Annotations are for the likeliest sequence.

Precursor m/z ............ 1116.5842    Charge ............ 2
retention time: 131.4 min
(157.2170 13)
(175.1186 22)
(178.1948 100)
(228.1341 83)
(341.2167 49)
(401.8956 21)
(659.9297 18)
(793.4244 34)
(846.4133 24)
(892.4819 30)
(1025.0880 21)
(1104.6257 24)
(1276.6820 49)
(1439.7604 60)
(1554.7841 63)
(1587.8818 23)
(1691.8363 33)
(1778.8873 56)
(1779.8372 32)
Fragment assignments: y1 175.1186 | b2 228.1341 | b3 341.2167 | b7 793.4244 | y14^2+ 846.4133 | y7 892.4819 | y9 1104.6257 | y11 1276.6820 | y12 1439.7604 | y13 1554.7841 | y14 1691.8363 | y15 1778.8873
Peptide call: INLLSHDYGDIVAQELLYR
Estimated confidence: confident, 99%
Alternative assignments: nothing close
Modified residues: none | Molecular formula: C101H158N26O31 | Backbone bonds with an ion: 10 of 18 | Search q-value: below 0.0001

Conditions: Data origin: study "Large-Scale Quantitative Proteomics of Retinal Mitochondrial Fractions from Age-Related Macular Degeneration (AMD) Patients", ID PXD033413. The sample was taken from Homo sapiens. Sample conditions: material: retinal pigment epithelium, organelle-enriched fraction; clinical group: no AMD (Minnesota Grading System stage 1). Digestion protease: trypsin. Measured on Orbitrap Fusion Lumos.